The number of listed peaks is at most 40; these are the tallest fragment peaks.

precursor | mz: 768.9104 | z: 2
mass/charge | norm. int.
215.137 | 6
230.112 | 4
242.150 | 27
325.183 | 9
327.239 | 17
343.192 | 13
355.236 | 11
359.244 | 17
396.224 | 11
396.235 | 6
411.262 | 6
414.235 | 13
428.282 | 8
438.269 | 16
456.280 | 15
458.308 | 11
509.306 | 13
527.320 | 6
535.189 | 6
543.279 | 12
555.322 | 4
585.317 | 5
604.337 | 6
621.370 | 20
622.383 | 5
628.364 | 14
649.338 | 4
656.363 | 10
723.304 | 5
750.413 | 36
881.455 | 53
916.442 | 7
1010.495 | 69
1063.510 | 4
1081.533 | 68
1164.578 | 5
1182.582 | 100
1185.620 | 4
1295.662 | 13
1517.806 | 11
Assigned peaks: 359.24 [y3 +AIR]; 458.31 [y4 +V]; 621.37 [y5 +Y]; 750.41 [y6 +E]; 881.46 [y7 +M]; 1010.50 [y8 +E]; 1081.53 [y9 +A]; 1182.58 [y10 +T]; 1295.66 [y11 +I]; 242.15 [b3 +AGI]; 355.24 [b4 +I]; 456.28 [b5 +T]; 527.32 [b6 +A]; 656.36 [b7 +E]; 916.44 [b9 +ME]; 604.34 [y5-NH3]; 1164.58 [y10-H2O]; 438.27 [b5-H2O]; 509.31 [b6-H2O]; 327.24 [a4]; 628.36 [a7]; 215.14 [int. IT]
Best candidate: AGIITAEMEYVAIR
P(correct): 0.99
Modified residues: none
Calculated monoisotopic mass: 1535.8018 Da
Mass error: +2.9 ppm
Cleavages seen: 9 of 13
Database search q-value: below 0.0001
Protein match: Phosphomethylpyrimidine synthase (thiC, B8GX84)
Organism: Caulobacter vibrioides
Neutral mass: 1535.806 Da
Order not fixed by the main ion series: A1-I3, A12-R14

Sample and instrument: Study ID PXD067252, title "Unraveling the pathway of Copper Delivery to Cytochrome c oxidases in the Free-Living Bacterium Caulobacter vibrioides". The sample originates from Caulobacter vibrioides NA1000. Sample details: strain: NA1000; material: whole cells. Proteins were subjected to digestion with trypsin. The mass spectrometer was timsTOF Pro.